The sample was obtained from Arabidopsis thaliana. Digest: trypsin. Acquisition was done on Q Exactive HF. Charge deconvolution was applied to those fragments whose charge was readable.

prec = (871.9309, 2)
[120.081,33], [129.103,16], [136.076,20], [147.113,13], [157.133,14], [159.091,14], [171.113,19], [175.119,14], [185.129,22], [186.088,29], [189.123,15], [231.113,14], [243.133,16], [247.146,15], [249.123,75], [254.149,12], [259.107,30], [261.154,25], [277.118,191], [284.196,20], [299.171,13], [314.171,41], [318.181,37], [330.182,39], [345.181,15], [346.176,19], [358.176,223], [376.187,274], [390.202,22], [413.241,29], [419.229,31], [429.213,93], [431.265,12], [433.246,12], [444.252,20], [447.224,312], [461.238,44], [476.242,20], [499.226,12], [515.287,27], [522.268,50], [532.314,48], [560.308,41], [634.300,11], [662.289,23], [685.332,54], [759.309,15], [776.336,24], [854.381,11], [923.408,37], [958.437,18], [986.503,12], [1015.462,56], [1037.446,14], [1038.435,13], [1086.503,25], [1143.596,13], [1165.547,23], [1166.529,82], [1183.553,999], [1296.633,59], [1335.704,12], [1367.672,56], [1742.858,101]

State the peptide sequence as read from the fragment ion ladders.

The precursor's neutral mass is 1741.847 Da, given m/z 871.9309 and charge 2+.

y ions: C-terminus first, starting mass water plus a proton (19.018):
y1 147.113: +128.095 = K
y2 261.154: +114.041 = N
y4 522.268: +261.114 = possibly F + N (order not shown)
y5 685.332: +163.064 = Y
y7 958.437: +273.105 = possibly C(+57.02) + L/I, or S + W (order not shown)
y8 1015.462: +57.025 = G
y9 1086.503: +71.041 = A
y10 1183.553: +97.050 = P
y11 1296.633: +113.080 = L/I
y12 1367.672: +71.039 = A
Remainder from the last y ion to MH+: 375.18 = a gap of unknown composition

Starting from a proton (1.007), the b series reads from the N-terminus:
b2 277.118: +276.111 = possibly E + F (order not shown)
b3 376.187: +99.069 = V
b4 447.224: +71.037 = A
b5 560.308: +113.084 = L/I

From these steps alone: (276.111 Da)VALPAG(273.105 Da)Y(261.114 Da)NK. L stands for leucine or isoleucine, which have the same mass.

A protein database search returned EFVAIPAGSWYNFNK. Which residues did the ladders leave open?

276.111 = EF (calculated 276.111)
273.105 = SW (calculated 273.111)
261.114 = NF (calculated 261.111)
Its calculated mass is 1741.846 Da, and the precursor gives 1741.847.

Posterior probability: 99%
Labelled peaks: 147.113 is y1 | 261.154 is y2 | 522.268 is y4 | 685.332 is y5 | 958.437 is y7 | 1015.462 is y8 | 1086.503 is y9 | 1183.553 is y10 | 1296.633 is y11 | 1367.672 is y12 | 277.118 is b2 | 376.187 is b3 | 447.224 is b4 | 560.308 is b5 | 129.103 is y1-H2O | 854.381 is y6-NH3 | 499.226 is y8-H2O++ | 1165.547 is y10-H2O | 1166.529 is y10-NH3 | 259.107 is b2-H2O | 358.176 is b3-H2O | 429.213 is b4-H2O | 249.123 is a2 | 419.229 is a4 | 532.314 is a5 | 1742.858 is parent | 157.133 is int AI-CO | 171.113 is int VA | 185.129 is int AI | 247.146 is int FV | 284.196 is int VAI | 318.181 is int FVA | 431.265 is int FVAI | 662.289 is int PAGSWY | 120.081 is Imm-F | 136.076 is Imm-Y | 159.091 is Imm-W